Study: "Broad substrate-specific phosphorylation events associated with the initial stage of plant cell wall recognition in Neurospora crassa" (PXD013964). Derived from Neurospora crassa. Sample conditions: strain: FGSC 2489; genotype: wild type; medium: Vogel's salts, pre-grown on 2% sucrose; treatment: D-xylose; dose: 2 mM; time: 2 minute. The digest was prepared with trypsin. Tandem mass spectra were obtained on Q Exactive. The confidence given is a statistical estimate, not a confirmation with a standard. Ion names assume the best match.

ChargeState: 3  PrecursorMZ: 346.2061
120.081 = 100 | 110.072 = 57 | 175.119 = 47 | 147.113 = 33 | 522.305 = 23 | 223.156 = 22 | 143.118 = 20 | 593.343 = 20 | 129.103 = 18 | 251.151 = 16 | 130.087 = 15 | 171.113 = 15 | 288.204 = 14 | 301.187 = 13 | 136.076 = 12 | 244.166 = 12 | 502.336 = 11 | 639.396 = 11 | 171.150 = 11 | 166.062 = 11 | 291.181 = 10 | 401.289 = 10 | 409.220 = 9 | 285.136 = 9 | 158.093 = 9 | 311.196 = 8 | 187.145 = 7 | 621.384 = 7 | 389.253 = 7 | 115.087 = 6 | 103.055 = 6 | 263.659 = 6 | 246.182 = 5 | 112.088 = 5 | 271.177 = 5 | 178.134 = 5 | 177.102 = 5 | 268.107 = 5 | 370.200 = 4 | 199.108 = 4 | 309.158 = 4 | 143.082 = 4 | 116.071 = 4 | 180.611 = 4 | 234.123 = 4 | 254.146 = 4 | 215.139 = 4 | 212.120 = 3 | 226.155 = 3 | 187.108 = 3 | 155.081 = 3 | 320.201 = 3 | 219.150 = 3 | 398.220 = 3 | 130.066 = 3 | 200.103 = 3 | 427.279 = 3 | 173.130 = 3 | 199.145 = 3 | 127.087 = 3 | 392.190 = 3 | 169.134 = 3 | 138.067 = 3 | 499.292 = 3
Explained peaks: 175.119 (y1) | 288.204 (y2) | 401.289 (y3) | 502.336 (y4) | 639.396 (y5) | 320.201 (y5++) | 285.136 (b2) | 398.220 (b3) | 158.093 (y1-NH3) | 271.177 (y2-NH3) | 621.384 (y5-H2O) | 311.196 (y5-H2O++) | 187.145 (int(TL-CO)) | 215.139 (int(TL)) | 223.156 (int(HI-CO)) | 251.151 (int(HI)) | 110.072 (Imm-H) | 112.088 (Imm-R-NH3) | 120.081 (Imm-F)
Call: FHIHTLLR (confidence 0.99)
Mods: none | Elemental formula: C49H77N15O10 | Theoretical neutral mass: 1035.5978 Da | Intensity explained: 50% | Taxon: Neurospora crassa | Neutral mass: 1035.596 Da